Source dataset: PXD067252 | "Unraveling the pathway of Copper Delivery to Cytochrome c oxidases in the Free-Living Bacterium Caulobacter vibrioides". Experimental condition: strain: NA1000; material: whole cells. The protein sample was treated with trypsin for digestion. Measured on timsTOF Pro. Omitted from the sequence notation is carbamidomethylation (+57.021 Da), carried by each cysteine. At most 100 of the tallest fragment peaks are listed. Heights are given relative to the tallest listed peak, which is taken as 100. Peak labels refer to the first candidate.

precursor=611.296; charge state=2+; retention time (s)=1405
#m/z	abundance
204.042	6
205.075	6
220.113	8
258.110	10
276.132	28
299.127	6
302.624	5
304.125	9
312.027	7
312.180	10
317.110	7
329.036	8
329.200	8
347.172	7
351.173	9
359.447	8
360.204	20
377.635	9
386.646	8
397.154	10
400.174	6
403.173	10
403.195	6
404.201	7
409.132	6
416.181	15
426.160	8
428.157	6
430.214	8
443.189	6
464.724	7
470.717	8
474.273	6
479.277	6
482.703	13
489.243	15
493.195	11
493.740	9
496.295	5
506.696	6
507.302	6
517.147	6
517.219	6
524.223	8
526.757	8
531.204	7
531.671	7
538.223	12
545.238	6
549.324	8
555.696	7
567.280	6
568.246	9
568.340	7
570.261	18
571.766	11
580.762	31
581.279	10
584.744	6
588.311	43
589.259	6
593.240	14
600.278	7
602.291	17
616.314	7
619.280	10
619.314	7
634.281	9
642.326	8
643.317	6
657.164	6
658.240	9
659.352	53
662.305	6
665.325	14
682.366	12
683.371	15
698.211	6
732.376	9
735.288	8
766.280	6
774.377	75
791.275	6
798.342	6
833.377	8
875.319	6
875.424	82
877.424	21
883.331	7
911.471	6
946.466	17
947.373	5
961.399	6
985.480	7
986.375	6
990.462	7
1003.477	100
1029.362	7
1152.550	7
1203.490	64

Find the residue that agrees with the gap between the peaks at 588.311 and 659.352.
The residue mass of alanine (A) is 71.037, which matches the gap of 71.041.

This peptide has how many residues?
It has 12 residues.

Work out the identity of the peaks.
360.204 y3 +QGR; 489.243 y4 +E; 588.311 y5 +V; 659.352 y6 +A; 774.377 y7 +D; 875.424 y8 +T; 946.466 y9 +A; 1003.477 y10 +G; 276.132 b3 +AFG; 347.172 b4 +A; 634.281 b7 +TDA; 990.462 b10 +VEQ; 642.326 y6-17; 464.724 y9-18^2; 985.480 y10-18; 430.214 b5-18; 545.238 b6-18; 602.291 parent-18^2; 258.110 int EQ

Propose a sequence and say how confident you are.
AFGATDAVEQGR (secure)

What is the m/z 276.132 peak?
The peak at m/z 276.132 is assigned to b3, which represents the first 3 residues (AFG), charge 1+.

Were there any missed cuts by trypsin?
None were missed.

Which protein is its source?
Thiamine monophosphate synthase TenI (CCNA_03862, A0A0H3CDD5), residues 59 to 70.